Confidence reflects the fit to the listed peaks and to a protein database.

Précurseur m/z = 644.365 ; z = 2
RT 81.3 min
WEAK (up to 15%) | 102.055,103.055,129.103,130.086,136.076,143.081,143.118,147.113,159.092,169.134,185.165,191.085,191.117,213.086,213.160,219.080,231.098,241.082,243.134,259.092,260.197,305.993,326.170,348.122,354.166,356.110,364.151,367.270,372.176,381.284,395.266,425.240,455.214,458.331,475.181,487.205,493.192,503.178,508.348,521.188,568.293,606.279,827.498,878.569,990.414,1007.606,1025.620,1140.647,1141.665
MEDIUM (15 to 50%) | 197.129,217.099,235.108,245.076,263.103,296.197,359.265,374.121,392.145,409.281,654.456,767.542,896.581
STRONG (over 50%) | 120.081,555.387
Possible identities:
- FDEEIVPVVIK	99%
PTMs: none
Bond coverage: 10 of 10
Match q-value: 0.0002
From protein: Acetyl-CoA acetyltransferase (thlA, Q18AR0)
Protein positions: 195-205
Taxon: Clostridioides difficile
Assigned peaks: [(147.113, "y1 +K"), (260.197, "y2 +I"), (359.265, "y3 +V"), (458.331, "y4 +V"), (555.387, "y5 +P"), (654.456, "y6 +V"), (767.542, "y7 +I"), (896.581, "y8 +E"), (1025.620, "y9 +E"), (1140.647, "y10 +D"), (263.103, "b2 +FD"), (392.145, "b3 +E"), (521.188, "b4 +E"), (129.103, "y1-18"), (130.086, "y1-17"), (878.569, "y8-18"), (1007.606, "y9-18"), (503.178, "b4-18"), (235.108, "a2"), (364.151, "a3"), (493.192, "a4"), (169.134, "internal VP-28"), (185.165, "internal IV-28"), (197.129, "internal VP"), (213.160, "internal IV"), (231.098, "internal EE-28"), (241.082, "internal EE-18"), (243.134, "internal EI"), (245.076, "internal DE"), (259.092, "internal EE"), (296.197, "internal VPV"), (354.166, "internal EEI-18"), (356.110, "internal DEE-18"), (372.176, "internal EEI"), (374.121, "internal DEE"), (395.266, "internal VPVV"), (409.281, "internal IVPV"), (487.205, "internal DEEI"), (102.055, "imm(E)"), (120.081, "imm(F)")]

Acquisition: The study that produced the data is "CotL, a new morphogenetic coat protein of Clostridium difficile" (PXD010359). The sample is from Clostridioides difficile 630. Experimental condition: strain: 630; material: spores; extract: total spore proteins, urea 8 M. The digestion used trypsin. Note that the data were acquired on Q Exactive HF with HCD fragmentation.